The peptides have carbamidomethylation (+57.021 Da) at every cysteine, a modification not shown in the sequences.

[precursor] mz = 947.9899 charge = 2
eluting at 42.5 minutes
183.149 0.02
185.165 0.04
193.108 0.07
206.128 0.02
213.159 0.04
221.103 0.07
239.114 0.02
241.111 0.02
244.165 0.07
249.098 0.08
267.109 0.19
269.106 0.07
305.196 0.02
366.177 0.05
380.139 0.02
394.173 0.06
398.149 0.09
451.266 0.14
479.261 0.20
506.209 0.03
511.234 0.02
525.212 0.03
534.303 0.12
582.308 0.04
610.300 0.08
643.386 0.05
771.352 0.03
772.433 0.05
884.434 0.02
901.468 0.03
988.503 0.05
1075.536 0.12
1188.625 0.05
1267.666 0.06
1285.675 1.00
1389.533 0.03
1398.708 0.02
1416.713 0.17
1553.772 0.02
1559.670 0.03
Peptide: LVEHMPISSEEQLQVR (0.99)
Modified residues: none | Calculated monoisotopic mass: 1893.9618 Da | Error: +1.8 ppm | Bonds covered: 10 of 15 | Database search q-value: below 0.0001 | From protein: DUF4139 domain-containing protein (LMXM_08_29_2100, E9ALL3) | Residues: 557-572 | Species: Leishmania mexicana | Neutral mass: 1893.965 Da | Order not fixed by the main ion series: L1-V2, Q12-R16
Explained peaks: 185.165 is a2, 213.159 is b2, 239.114 is internal EH-CO, 241.111 is internal HM-CO, 249.098 is internal EH-H2O, 267.109 is internal EH, 269.106 is internal HM, 366.177 is internal VEH, 380.139 is internal EHM-H2O, 398.149 is internal EHM, 451.266 is a4, 479.261 is b4, 582.308 is a5, 610.300 is b5, 643.386 is y5, 772.433 is y6, 901.468 is y7, 988.503 is y8, 1075.536 is y9, 1188.625 is y10, 1267.666 is y11-H2O, 1285.675 is y11, 1398.708 is y12-H2O, 1416.713 is y12, 1553.772 is y13

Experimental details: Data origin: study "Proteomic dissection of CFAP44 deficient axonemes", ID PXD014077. Sample species: Leishmania mexicana MHOM/GT/2001/U1103. Experimental condition: strain: MHOM/GT/2001/U1103 Cas9 T7; material: flagellar skeletons (axonemes) of promastigotes; genotype: parental (Cas9 T7); extract: detergent- and salt-insoluble flagellar skeleton fraction. Digestion protease: trypsin. The instrument in this experiment was Q Exactive; ions were fragmented by HCD.